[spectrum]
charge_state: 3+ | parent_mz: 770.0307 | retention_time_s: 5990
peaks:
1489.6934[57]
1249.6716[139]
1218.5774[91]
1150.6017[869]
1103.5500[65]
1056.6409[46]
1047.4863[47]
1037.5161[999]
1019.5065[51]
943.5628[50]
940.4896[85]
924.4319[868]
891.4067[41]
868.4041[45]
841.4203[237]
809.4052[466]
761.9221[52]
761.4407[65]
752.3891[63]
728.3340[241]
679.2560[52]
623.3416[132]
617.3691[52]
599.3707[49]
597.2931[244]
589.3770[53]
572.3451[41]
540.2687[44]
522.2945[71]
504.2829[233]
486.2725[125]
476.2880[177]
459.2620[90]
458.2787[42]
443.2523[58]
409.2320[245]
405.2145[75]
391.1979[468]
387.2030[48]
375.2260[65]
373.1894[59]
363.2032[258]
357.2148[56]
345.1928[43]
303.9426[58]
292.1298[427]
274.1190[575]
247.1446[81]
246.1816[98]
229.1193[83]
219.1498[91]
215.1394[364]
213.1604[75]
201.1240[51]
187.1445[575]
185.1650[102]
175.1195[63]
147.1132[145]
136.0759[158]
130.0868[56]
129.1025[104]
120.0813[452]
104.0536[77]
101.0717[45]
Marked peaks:
| m/z | ion |
|---|---|
| 175.12 | y1 |
| 409.23 | y3 |
| 540.27 | y4 |
| 597.29 | y5 |
| 728.33 | y6 |
| 841.42 | y7 |
| 940.49 | y8 |
| 1103.55 | y9 |
| 1218.58 | y10 |
| 1489.69 | y13 |
| 1047.49 | y19^2+ |
| 215.14 | b2 |
| 443.25 | b4 |
| 187.14 | a2 |
| 104.05 | imm M |
| 136.08 | imm Y |
Leading candidate: TIIDMSSAN(deam)GVDYVIMGMPHR (strong)
PTMs: deamidation on N9
Elemental formula: C98H158N26O32S3
Error: +0.2 ppm
Explained intensity: 24%
Cleavages seen: 12 of 20
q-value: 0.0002
Species: Mus musculus
Order not fixed by the main ion series: T1-I2, I3-D4, M5-A8, N9-V11, P19-H20

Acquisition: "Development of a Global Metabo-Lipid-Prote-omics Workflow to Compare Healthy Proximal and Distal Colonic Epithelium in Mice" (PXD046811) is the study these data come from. Species sampled: Mus musculus. Recorded for this sample: genotype: wild type; health: healthy. Proteolysis: trypsin. Instrument: Q Exactive HF-X; fragmentation: HCD.